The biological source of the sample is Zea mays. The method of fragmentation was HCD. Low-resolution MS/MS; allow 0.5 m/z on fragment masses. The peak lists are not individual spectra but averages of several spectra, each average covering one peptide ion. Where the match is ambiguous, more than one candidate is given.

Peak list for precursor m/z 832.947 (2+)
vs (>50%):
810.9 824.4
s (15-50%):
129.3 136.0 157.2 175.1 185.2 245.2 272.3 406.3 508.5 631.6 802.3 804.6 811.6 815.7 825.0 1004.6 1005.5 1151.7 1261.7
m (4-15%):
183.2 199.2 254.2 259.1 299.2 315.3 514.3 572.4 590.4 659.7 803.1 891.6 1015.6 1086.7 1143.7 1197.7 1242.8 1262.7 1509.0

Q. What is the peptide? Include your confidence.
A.
1) RANATPYGLAAGVFTR, 0.99

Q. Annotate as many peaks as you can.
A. y1 175.1; y9 891.6; y11 1151.7; y15 1509.0; b5 514.3; b10 1015.6; b10++ 508.5; b11 1086.7; b12 1143.7; b12++ 572.4; b13 1242.8; y1-H2O 157.2; y2-NH3 259.1; y3-NH3 406.3; a1 129.3; precursor-H2O++ 824.4; Y immonium 136.0